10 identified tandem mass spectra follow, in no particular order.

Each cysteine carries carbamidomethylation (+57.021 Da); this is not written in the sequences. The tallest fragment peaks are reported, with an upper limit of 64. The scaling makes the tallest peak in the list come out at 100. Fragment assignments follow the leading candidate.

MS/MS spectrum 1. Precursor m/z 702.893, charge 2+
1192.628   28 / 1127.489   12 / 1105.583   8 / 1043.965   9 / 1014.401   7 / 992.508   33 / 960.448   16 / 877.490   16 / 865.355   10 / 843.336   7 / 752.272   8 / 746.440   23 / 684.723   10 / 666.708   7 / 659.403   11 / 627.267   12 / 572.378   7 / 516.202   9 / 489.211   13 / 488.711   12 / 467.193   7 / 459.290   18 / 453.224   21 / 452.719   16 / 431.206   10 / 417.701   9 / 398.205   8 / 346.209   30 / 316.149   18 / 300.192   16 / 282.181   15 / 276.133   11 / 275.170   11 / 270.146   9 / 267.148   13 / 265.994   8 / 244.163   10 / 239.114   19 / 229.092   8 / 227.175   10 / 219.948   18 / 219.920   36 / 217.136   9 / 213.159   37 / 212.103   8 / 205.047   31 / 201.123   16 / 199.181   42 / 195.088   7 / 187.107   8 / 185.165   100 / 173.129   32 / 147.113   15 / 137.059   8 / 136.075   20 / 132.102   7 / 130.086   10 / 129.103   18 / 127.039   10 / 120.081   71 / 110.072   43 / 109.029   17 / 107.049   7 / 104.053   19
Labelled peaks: 147.11 -> y1, 275.17 -> y3, 346.21 -> y4, 459.29 -> y5, 572.38 -> y6, 659.40 -> y7, 746.44 -> y8, 877.49 -> y9, 992.51 -> y10, 1105.58 -> y11, 1192.63 -> y12, 213.16 -> b2, 300.19 -> b3, 129.10 -> y1-H2O, 130.09 -> y1-NH3, 201.12 -> y2-NH3, 282.18 -> b3-H2O, 185.17 -> a2, 316.15 -> SLD internal, 104.05 -> Imm-M
Leading candidate: LVSLDMSSLIAGAK
Posterior probability: 0.99
Formula: C61H109N15O20S; Matched intensity: 40%; Order taken from the database: L1-V2, G12-A13

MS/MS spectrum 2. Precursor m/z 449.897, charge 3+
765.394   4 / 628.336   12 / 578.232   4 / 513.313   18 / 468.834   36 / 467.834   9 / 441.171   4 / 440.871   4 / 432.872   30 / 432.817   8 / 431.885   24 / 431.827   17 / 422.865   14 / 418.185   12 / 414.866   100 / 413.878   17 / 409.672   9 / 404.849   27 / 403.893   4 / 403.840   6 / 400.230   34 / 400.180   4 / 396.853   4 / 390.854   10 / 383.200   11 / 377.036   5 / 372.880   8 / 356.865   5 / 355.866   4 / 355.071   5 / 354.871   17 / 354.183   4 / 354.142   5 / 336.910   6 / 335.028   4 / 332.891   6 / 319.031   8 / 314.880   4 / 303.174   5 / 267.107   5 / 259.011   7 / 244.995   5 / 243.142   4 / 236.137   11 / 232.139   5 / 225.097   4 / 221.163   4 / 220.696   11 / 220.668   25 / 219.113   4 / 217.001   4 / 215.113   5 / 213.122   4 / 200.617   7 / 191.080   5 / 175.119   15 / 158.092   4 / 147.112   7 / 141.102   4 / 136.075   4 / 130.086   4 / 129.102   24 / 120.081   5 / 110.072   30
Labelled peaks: 175.12 -> y1, 232.14 -> y2, 303.17 -> y3, 400.23 -> y4, 200.62 -> y4^2, 513.31 -> y5, 628.34 -> y6, 765.39 -> y7, 383.20 -> y7^2, 418.19 -> b7^2, 158.09 -> y1-NH3, 215.11 -> y2-NH3, 409.67 -> b7-NH3^2, 441.17 -> STHD internal, 110.07 -> Imm-H
Leading candidate: KEHSTHDLPAGR
Posterior probability: 0.99
Formula: C56H90N20O19; Matched intensity: 25%; Order taken from the database: K1-T5

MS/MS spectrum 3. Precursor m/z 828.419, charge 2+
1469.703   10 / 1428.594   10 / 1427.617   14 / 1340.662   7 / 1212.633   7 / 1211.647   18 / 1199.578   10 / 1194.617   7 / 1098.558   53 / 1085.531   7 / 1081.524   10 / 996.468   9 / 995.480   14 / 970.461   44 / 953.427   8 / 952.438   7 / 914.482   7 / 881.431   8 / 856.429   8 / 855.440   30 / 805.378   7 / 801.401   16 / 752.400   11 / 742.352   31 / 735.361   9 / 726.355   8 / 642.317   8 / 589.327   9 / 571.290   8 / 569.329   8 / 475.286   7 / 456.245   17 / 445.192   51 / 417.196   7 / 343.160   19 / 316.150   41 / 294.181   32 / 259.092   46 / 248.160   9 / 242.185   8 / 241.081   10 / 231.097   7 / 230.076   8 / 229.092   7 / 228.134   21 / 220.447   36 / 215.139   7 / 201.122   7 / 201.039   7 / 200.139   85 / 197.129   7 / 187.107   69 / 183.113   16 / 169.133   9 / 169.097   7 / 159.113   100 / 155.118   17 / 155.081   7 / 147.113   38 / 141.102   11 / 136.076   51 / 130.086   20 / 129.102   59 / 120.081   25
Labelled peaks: 147.11 -> y1, 294.18 -> y2, 571.29 -> y4, 742.35 -> y6, 855.44 -> y7, 970.46 -> y8, 1098.56 -> y9, 1211.65 -> y10, 1340.66 -> y11, 1469.70 -> y12, 735.36 -> y12^2, 187.11 -> b2, 316.15 -> b3, 445.19 -> b4, 801.40 -> b7, 914.48 -> b8, 1085.53 -> b10, 1199.58 -> b11, 129.10 -> y1-H2O, 130.09 -> y1-NH3, 952.44 -> y8-H2O, 953.43 -> y8-NH3, 1081.52 -> y9-NH3, 1194.62 -> y10-NH3, 726.36 -> y12-H2O^2, 169.10 -> b2-H2O, 159.11 -> a2, 417.20 -> a4, 229.09 -> NN internal, 231.10 -> EE-CO internal, 241.08 -> EE-H2O internal, 242.19 -> IK internal, 259.09 -> EE internal, 120.08 -> Imm-F, 136.08 -> Imm-Y
Leading candidate: SVEEIKDIGNNYFK
Posterior probability: 0.99
Formula: C74H114N18O25; Matched intensity: 68%; Order taken from the database: S1-V2, G9-N10

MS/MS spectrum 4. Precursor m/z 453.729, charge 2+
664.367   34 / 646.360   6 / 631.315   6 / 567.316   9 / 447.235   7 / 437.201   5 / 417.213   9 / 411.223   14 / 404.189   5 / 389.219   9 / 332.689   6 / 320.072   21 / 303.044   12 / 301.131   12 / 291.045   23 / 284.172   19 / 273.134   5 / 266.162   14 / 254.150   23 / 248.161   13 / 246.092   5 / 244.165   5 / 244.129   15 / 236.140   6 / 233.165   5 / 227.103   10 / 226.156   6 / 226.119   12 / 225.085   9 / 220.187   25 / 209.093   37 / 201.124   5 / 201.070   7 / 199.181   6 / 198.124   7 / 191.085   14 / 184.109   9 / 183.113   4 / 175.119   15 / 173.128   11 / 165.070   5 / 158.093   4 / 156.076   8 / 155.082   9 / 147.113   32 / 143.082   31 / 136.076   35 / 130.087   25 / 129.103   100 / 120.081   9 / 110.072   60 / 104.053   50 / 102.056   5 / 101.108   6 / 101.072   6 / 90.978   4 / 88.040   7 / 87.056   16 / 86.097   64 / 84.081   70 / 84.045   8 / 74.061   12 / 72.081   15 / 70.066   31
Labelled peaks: 147.11 -> y1, 284.17 -> y2, 447.24 -> y3, 246.09 -> b2, 129.10 -> y1-H2O, 130.09 -> y1-NH3, 266.16 -> y2-H2O, 74.06 -> Imm-T, 84.08 -> Imm-K-NH3, 86.10 -> Imm-L/I, 87.06 -> Imm-N, 101.11 -> Imm-K, 104.05 -> Imm-M, 110.07 -> Imm-H, 136.08 -> Imm-Y
Leading candidate: MNTIYHK
Posterior probability: 0.90
Formula: C40H63N11O11S; Matched intensity: 48%; Order taken from the database: M1-N2, T3-I4

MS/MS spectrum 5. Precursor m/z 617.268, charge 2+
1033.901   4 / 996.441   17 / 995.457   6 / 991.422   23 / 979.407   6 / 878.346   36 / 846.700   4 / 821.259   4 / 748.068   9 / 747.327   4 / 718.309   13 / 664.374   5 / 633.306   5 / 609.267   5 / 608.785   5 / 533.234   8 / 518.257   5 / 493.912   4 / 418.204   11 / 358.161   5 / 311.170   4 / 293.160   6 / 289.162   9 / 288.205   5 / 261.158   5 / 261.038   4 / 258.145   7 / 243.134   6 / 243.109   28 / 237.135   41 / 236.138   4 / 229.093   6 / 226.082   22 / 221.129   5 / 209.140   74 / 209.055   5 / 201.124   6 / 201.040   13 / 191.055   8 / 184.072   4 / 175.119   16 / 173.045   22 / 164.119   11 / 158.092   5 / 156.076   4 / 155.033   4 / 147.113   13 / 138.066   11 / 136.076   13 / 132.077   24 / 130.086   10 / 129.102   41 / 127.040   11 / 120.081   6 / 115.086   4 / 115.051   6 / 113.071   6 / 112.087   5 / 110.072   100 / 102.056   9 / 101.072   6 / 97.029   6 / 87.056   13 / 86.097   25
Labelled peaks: 175.12 -> y1, 289.16 -> y2, 418.20 -> y3, 533.23 -> y4, 718.31 -> y6, 878.35 -> y7, 991.42 -> y8, 243.11 -> b2, 158.09 -> y1-NH3, 226.08 -> b2-NH3, 87.06 -> a1, 86.10 -> Imm-L/I, 101.07 -> Imm-Q, 102.06 -> Imm-E, 112.09 -> Imm-R-NH3
Leading candidate: NQICNADENR
Posterior probability: 0.99
Formula: C46H76N18O20S; Matched intensity: 28%; Order taken from the database: N1-Q2, N5-A6

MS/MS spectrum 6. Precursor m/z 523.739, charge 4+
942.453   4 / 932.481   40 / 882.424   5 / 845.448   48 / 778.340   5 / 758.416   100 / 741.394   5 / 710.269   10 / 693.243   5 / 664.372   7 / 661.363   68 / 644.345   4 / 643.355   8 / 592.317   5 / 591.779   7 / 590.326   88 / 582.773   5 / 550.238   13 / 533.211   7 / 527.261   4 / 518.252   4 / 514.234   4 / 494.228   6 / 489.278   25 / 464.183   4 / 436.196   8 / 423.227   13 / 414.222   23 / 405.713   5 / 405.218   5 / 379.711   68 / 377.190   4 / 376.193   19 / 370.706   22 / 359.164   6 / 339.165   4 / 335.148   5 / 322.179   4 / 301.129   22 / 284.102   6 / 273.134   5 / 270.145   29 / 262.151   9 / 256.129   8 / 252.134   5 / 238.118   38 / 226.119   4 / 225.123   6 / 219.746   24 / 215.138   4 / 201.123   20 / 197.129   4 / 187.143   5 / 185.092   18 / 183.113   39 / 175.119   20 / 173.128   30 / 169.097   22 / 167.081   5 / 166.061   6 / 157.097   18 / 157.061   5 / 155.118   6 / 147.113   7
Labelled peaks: 175.12 -> y1, 335.15 -> y2, 436.20 -> y3, 550.24 -> y4, 710.27 -> y5, 301.13 -> b2, 527.26 -> b9^2, 591.78 -> b10^2, 533.21 -> y4-NH3, 693.24 -> y5-NH3, 518.25 -> b9-H2O^2, 582.77 -> b10-H2O^2, 273.13 -> a2
Leading candidate: YHSSVLHQTEVTCNTCR
Posterior probability: 0.90
Formula: C85H134N28O30S2; Matched intensity: 11%; Order taken from the database: Y1-H2, S3-T9, V11-T12

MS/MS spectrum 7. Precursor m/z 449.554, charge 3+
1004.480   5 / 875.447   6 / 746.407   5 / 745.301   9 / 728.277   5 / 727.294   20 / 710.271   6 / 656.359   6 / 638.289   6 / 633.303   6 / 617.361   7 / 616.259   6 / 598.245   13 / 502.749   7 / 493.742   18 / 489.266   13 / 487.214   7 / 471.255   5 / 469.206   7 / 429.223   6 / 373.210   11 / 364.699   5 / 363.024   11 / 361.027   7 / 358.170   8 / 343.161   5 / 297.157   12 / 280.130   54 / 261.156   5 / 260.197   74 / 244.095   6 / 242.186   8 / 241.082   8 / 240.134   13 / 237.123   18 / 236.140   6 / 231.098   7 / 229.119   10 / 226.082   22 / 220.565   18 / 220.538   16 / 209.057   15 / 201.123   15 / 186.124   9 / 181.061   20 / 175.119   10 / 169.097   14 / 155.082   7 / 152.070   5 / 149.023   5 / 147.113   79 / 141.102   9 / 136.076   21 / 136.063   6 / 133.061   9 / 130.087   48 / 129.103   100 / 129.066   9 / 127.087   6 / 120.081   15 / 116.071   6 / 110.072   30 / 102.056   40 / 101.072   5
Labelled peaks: 147.11 -> y1, 260.20 -> y2, 489.27 -> y4, 617.36 -> y5, 746.41 -> y6, 875.45 -> y7, 1004.48 -> y8, 502.75 -> y8^2, 244.10 -> b2, 343.16 -> b3, 129.10 -> y1-H2O, 130.09 -> y1-NH3, 242.19 -> y2-H2O, 471.26 -> y4-H2O, 364.70 -> y6-H2O^2, 429.22 -> y7-H2O^2, 493.74 -> y8-H2O^2, 226.08 -> b2-H2O, 102.06 -> a1, 358.17 -> KND internal, 487.21 -> EKND internal
Leading candidate: ENVEEEKNDIK
Posterior probability: 0.99
Formula: C55H91N15O24; Matched intensity: 49%; Order taken from the database: E1-N2, N8-D9

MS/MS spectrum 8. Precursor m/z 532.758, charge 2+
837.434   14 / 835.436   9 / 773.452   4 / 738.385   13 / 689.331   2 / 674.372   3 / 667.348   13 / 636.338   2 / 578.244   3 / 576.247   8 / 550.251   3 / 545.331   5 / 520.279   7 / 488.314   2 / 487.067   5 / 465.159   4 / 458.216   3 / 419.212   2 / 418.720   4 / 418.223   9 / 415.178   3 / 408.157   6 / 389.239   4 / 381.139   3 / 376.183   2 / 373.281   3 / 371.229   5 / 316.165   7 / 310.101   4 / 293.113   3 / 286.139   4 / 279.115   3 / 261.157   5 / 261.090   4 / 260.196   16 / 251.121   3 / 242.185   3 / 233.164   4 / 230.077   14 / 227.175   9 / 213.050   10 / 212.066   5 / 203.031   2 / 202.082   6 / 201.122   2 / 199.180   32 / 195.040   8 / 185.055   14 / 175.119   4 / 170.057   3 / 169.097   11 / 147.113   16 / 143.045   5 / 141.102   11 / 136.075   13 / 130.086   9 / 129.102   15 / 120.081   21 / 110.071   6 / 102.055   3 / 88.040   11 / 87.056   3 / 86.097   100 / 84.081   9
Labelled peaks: 147.11 -> y1, 260.20 -> y2, 389.24 -> y3, 520.28 -> y4, 667.35 -> y5, 738.39 -> y6, 835.44 -> y7, 418.22 -> y7^2, 230.08 -> b2, 129.10 -> y1-H2O, 130.09 -> y1-NH3, 242.19 -> y2-H2O, 371.23 -> y3-H2O, 212.07 -> b2-H2O, 213.05 -> b2-NH3, 310.10 -> b3-NH3, 381.14 -> b4-NH3, 88.04 -> a1, 202.08 -> a2, 141.10 -> PA-CO internal, 169.10 -> PA internal, 251.12 -> FM-CO internal, 261.09 -> ME internal, 279.12 -> FM internal, 316.17 -> PAF internal, 408.16 -> FME internal, 576.25 -> PAFME internal, 689.33 -> PAFMEL internal, 84.08 -> Imm-K-NH3, 86.10 -> Imm-L/I, 87.06 -> Imm-N, 102.06 -> Imm-E, 120.08 -> Imm-F
Leading candidate: DNPAFMELK
Posterior probability: 0.99
Formula: C47H73N11O15S; Matched intensity: 67%; Order taken from the database: D1-N2

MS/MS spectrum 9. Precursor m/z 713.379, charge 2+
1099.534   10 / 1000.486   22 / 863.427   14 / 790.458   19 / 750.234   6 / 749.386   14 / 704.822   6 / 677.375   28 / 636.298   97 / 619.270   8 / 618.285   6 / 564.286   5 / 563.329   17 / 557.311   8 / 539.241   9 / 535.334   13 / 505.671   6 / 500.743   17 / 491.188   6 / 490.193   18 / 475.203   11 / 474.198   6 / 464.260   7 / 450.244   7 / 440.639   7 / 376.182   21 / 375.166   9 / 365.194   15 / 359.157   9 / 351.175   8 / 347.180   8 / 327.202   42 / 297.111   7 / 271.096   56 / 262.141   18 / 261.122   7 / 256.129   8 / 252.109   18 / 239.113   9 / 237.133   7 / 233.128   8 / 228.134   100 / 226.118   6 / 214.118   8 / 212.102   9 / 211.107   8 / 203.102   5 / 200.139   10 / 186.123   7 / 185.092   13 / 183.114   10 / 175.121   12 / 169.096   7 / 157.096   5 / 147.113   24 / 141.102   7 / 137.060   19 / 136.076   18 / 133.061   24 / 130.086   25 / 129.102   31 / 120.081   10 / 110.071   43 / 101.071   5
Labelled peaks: 147.11 -> y1, 262.14 -> y2, 376.18 -> y3, 539.24 -> y4, 636.30 -> y5, 749.39 -> y6, 863.43 -> y7, 1000.49 -> y8, 500.74 -> y8^2, 228.13 -> b2, 327.20 -> b3, 563.33 -> b5, 677.38 -> b6, 790.46 -> b7, 129.10 -> y1-H2O, 130.09 -> y1-NH3, 359.16 -> y3-NH3, 618.29 -> y5-H2O, 619.27 -> y5-NH3, 211.11 -> b2-NH3, 200.14 -> a2, 535.33 -> a5, 186.12 -> NV-CO internal, 214.12 -> NV internal, 233.13 -> PY-CO internal, 237.13 -> VH internal, 252.11 -> HN internal, 261.12 -> PY internal, 351.18 -> VHN internal, 365.19 -> HNI internal, 375.17 -> PYN internal, 450.24 -> NVVH internal, 464.26 -> VHNI internal, 490.19 -> PYND internal, 110.07 -> Imm-H, 136.08 -> Imm-Y
Leading candidate: INVVHNIPYNDK
Posterior probability: 0.99
Formula: C64H100N18O19; Matched intensity: 71%; Order taken from the database: I1-N2

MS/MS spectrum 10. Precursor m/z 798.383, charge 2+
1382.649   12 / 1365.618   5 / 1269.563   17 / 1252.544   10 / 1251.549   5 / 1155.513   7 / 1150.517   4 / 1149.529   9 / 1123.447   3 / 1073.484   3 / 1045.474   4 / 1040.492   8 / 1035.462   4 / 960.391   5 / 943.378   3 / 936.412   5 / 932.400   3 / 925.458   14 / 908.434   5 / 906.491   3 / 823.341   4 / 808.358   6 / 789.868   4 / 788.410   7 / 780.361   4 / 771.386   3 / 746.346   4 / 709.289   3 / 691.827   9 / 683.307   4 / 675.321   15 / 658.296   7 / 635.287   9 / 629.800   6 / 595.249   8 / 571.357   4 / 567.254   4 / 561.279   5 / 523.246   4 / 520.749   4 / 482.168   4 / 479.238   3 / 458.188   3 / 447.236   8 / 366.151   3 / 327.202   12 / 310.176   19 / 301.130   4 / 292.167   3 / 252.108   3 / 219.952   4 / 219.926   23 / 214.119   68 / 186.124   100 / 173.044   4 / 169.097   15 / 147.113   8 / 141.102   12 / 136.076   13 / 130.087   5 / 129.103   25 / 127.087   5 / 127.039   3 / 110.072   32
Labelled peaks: 147.11 -> y1, 310.18 -> y2, 447.24 -> y3, 561.28 -> y4, 675.32 -> y5, 788.41 -> y6, 925.46 -> y7, 1040.49 -> y8, 520.75 -> y8^2, 1155.51 -> y9, 1269.56 -> y10, 635.29 -> y10^2, 1382.65 -> y11, 691.83 -> y11^2, 214.12 -> b2, 327.20 -> b3, 808.36 -> b7, 1149.53 -> b10, 129.10 -> y1-H2O, 130.09 -> y1-NH3, 292.17 -> y2-H2O, 658.30 -> y5-NH3, 771.39 -> y6-NH3, 908.43 -> y7-NH3, 1251.55 -> y10-H2O, 1252.54 -> y10-NH3, 1365.62 -> y11-NH3, 683.31 -> y11-NH3^2, 186.12 -> a2, 780.36 -> a7, 789.87 -> parent-NH3^2, 252.11 -> NH internal, 301.13 -> HY internal, 366.15 -> NNH internal, 458.19 -> INDD internal, 479.24 -> HINN internal, 110.07 -> Imm-H, 136.08 -> Imm-Y
Leading candidate: NVINDDHINNHYK
Posterior probability: 0.99
Formula: C68H102N22O23; Matched intensity: 77%; Order taken from the database: N1-V2

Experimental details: This sample is of Plasmodium falciparum 3D7 origin. Interaction partners of the Plasmodium falciparum RING-box protein Rbx1 were identified by Myc-Trap immunoprecipitation from parasites episomally expressing myc-tagged PfRbx1. Wild type D10 parasites processed the same way served as the control, with three experiments each. Parasite lysates (NP-40) immunoprecipitated with Myc-Trap beads; eluates stacked on SDS-PAGE, in-gel trypsin digestion; LC-MS/MS on Q Exactive HF with HCD fragmentation. The sample: genotype: episomal PfRbx1-myc expression; treatment: Myc-Trap immunoprecipitation; extract: anti-Myc immunoprecipitate eluate. Protease: trypsin. The measurements used Q Exactive HF as the mass spectrometer and HCD for fragmentation.